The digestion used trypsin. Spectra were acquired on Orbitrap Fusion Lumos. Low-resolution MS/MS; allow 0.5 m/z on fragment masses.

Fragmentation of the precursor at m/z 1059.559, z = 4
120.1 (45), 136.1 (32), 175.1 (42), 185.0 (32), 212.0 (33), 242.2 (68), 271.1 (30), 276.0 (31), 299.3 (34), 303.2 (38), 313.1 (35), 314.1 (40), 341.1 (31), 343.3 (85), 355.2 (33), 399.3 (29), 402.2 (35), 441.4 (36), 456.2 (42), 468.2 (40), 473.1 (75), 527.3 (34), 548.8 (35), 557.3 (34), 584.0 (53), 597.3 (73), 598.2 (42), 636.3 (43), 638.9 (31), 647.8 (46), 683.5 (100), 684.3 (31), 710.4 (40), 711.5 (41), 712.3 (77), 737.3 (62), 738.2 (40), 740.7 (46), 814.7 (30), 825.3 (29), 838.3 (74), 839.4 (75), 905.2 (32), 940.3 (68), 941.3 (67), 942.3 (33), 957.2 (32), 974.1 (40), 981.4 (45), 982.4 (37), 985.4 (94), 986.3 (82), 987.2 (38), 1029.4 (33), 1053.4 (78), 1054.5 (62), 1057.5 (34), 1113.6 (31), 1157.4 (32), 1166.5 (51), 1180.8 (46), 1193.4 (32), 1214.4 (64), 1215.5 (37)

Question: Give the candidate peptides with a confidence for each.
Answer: LPASVELDDLLQAGGIGLLNAVDRYDALQGTAFTTYAVQR
Conf.: 98%

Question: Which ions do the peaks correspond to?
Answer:
120.1	imm F
136.1	imm Y
175.1	y1
303.2	y2
402.2	y3
468.2	b5
473.1	y4
597.3	b6
636.3	y5
710.4	b7
737.3	y6
825.3	b8
838.3	y7
940.3	b9
985.4	y8
1053.4	b10
1054.5	b10 M+1
1157.4	y10
1166.5	b11
1214.4	y11
1215.5	y11 M+1